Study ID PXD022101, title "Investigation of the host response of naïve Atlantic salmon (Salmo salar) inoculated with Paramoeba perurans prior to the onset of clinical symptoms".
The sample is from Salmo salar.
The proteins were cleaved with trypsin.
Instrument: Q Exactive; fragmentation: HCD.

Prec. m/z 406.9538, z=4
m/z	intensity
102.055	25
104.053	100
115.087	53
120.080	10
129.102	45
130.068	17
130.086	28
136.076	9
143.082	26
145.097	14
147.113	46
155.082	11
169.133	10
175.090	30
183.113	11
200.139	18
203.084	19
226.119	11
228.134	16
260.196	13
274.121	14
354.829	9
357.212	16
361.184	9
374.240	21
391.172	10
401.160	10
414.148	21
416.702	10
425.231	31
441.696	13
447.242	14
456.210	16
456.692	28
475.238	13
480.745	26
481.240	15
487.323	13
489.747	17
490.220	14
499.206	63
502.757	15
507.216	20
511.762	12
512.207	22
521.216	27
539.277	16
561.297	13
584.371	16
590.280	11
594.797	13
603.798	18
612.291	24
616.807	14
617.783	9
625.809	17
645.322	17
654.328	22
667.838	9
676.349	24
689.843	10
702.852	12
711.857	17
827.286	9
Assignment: MAATEVEGITPLNLK with a calcium ion in place of two protons (+37.947 Da) (unlocalised)
Chance of being right: 0.90
Competing matches: n/a
Protein: C3/C5 convertase (LOC106563698, A0A1S3L2E5)
Protein positions: 658-672
Organism: Salmo salar
Explained peaks:
104.053,imm. M
147.113,y1+
129.102,y1-H2O+
175.090,a2+
130.086,y1-NH3+
102.055,imm. E
676.349,y12++
374.240,y3+
203.084,b2+
711.857,y13++
625.809,y11++
357.212,y3-NH3+
584.371,y5+
502.757,y9-H2O++
274.121,b3+
616.807,y11-H2O++
561.297,y10++
487.323,y4+
260.196,y2+
702.852,y13-H2O++
511.762,y9++
827.286,b8+